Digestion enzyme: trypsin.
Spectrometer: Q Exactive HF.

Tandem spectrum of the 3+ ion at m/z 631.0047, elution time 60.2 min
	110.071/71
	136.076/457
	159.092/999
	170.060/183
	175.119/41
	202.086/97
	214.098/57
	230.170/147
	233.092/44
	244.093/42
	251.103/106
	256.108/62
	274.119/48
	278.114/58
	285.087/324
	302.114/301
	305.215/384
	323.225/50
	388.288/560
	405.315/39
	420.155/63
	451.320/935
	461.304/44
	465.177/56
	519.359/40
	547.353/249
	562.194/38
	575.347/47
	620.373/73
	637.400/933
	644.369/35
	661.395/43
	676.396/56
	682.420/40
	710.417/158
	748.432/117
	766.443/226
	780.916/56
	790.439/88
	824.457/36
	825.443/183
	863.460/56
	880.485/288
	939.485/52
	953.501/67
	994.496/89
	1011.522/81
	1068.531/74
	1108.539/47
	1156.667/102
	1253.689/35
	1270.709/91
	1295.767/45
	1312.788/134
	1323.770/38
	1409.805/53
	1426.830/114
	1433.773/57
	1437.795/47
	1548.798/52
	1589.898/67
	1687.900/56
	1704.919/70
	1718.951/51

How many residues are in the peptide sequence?
9 residues.

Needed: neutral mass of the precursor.
A neutral mass of 1889.992 Da follows from (m/z − 1.00728) × 3.

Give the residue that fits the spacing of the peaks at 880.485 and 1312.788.
Subtraction gives 432.303, which matches the residue mass of lysine (K) with a TMTpro tag (432.302).

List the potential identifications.
WDYNK[TMTpro]NEWK[TMTpro] (confidence 99%)

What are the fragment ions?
{"y1": 451.320, "y2": 637.400, "y3": 766.443, "y4": 880.485, "y5": 1312.788, "y6": 1426.830, "y7": 1589.898, "y8": 1704.919, "b2": 302.114, "b3": 465.177, "b5": 1011.522, "y2-NH3": 620.373, "y3-H2O": 748.432, "y4-NH3": 863.460, "y5-NH3": 1295.767, "y6-NH3": 1409.805, "y8-NH3": 1687.900, "b4-NH3": 562.194, "b5-NH3": 994.496, "b6-NH3": 1108.539, "a2": 274.119, "internal NE": 244.093, "internal YN": 278.114, "internal NK[TMTpro]-CO": 519.359, "internal NK[TMTpro]": 547.353, "internal NK[TMTpro]N": 661.395, "internal K[TMTpro]NE": 676.396, "internal YNK[TMTpro]": 710.417, "internal NK[TMTpro]NE": 790.439, "internal YNK[TMTpro]N": 824.457, "internal DYNK[TMTpro]": 825.443, "imm. Y": 136.076, "imm. W": 159.092, "cleaved tag": 305.215}

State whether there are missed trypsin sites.
1; cleavage was missed after K5.

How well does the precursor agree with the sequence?
The mass error is +0.1 ppm, as the calculated m/z is 631.0047.

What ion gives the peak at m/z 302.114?
The identity of the m/z 302.114 peak is b2: the first 2 residues (WD), charge 1+.

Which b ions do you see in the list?
b2, b3 and b5.